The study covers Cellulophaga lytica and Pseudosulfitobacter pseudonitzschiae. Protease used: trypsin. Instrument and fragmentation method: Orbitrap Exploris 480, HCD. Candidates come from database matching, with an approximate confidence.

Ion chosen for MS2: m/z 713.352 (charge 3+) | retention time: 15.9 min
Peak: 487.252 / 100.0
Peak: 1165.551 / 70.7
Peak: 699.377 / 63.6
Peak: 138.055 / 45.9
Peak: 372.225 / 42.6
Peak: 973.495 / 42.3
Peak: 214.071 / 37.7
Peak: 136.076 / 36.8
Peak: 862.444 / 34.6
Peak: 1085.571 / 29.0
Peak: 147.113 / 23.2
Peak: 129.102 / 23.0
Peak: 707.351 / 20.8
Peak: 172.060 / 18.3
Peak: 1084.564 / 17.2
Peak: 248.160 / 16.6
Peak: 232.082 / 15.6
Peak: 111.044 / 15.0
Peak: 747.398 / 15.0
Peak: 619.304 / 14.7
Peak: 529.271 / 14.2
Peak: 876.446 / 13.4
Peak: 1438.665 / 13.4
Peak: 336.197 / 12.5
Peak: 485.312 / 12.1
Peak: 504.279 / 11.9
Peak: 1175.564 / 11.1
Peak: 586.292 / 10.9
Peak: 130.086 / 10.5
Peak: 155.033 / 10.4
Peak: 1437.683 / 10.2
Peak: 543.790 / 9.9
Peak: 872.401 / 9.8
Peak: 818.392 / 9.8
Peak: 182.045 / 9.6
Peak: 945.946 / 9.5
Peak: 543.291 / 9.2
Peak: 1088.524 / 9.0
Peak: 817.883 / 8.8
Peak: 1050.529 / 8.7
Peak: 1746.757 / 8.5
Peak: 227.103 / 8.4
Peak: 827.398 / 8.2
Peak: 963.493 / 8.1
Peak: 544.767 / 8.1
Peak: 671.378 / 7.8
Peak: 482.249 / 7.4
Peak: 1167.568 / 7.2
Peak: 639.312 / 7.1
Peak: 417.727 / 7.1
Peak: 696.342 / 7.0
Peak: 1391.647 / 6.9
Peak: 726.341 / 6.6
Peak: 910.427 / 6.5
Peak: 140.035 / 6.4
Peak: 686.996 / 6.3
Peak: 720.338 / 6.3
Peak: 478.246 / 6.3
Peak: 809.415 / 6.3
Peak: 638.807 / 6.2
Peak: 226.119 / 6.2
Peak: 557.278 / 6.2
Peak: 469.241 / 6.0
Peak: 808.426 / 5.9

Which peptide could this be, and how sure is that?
{"GTRVDGIYTSDPEKDANATK": 0.99}

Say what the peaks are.
y1 (147.113); y2 (248.160); y5 (504.279); y6 (619.304); y7 (747.398); y8 (876.446); y9 (973.495); y9²⁺ (487.252); y10 (1088.524); y10²⁺ (544.767); y11 (1175.564); y12²⁺ (638.807); y13²⁺ (720.338); b5 (529.271); b6 (586.292); b7 (699.377); b8 (862.444); b9 (963.493); b9²⁺ (482.249); b10 (1050.529); b11 (1165.551); b13 (1391.647); b15²⁺ (817.883); b17²⁺ (910.427); b18²⁺ (945.946); y1-H2O (129.102); y1-NH3 (130.086); y9-H2O²⁺ (478.246); parent-H2O³⁺ (707.351); int(PE) (227.103); Y immonium (136.076); y12²⁺ M+1 (639.312)

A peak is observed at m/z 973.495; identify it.
The identity of the m/z 973.495 peak is y9: the last 9 residues (PEKDANATK), charge 1+.

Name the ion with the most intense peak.
m/z 487.252 is due to y9²⁺, that is, the last 9 residues (PEKDANATK), charge 2+.